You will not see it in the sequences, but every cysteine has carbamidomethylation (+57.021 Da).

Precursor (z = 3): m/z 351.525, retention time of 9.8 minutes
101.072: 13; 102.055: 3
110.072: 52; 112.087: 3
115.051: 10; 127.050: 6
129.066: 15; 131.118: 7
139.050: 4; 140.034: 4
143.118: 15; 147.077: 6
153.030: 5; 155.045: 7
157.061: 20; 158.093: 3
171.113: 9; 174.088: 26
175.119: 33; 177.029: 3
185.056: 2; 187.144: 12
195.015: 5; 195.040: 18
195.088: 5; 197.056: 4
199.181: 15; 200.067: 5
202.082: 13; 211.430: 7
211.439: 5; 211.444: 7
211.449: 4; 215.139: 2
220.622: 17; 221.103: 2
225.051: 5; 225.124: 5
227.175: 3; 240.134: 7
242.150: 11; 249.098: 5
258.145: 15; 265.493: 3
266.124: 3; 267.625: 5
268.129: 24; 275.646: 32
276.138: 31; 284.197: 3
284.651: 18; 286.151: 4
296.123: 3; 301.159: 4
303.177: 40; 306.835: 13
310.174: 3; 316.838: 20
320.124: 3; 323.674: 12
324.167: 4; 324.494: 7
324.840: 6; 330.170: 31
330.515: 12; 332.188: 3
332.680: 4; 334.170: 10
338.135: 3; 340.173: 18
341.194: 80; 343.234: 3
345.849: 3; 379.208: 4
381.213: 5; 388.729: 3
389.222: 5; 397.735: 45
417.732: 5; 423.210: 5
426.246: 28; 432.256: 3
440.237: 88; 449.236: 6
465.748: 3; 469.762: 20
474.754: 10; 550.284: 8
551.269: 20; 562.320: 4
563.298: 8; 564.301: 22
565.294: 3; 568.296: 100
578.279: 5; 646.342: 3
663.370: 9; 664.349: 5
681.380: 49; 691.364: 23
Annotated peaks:
  101.072 imm Q
  110.072 imm H
  112.087 imm R-NH3
  143.118 int GL-CO
  158.093 y1-NH3
  171.113 int GL
  174.088 a2
  175.119 y1
  185.056 b2-NH3
  199.181 int LI-CO
  202.082 b2
  220.622 y3^2+
  227.175 int LI
  240.134 int SGL-H2O
  242.150 int IQ
  258.145 int SGL
  265.493 y6^3+
  266.124 int QH
  276.138 y4-NH3^2+
  284.197 int GLI
  284.651 y4^2+
  286.151 y2-NH3
  303.177 y2
  332.680 y5-NH3^2+
  341.194 y5^2+
  345.849 parent-NH3^3+
  379.208 int IQH
  389.222 y6-NH3^2+
  397.735 y6^2+
  417.732 y7-NH3^2+
  423.210 y3-NH3
  426.246 y7^2+
  440.237 y3
  469.762 y8^2+
  550.284 y4-H2O
  551.269 y4-NH3
  568.296 y4
  664.349 y5-NH3
  681.380 y5
Call: NSGLIQHQR 0.99
Molecular formula: C43H73N17O14
Calculated mass: 1051.5523 Da
Intensity explained: 62%
Protein: Zinc finger protein 189 (ZNF189, O75820)
Location: 552-560
Order taken from the database: none

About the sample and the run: The sample analysed here came from Homo sapiens. The sample: strain: U2OS; material: cells; method: Q Exactive HF; fraction: F3. The peptides result from digestion with trypsin. Peptide fragmentation: HCD.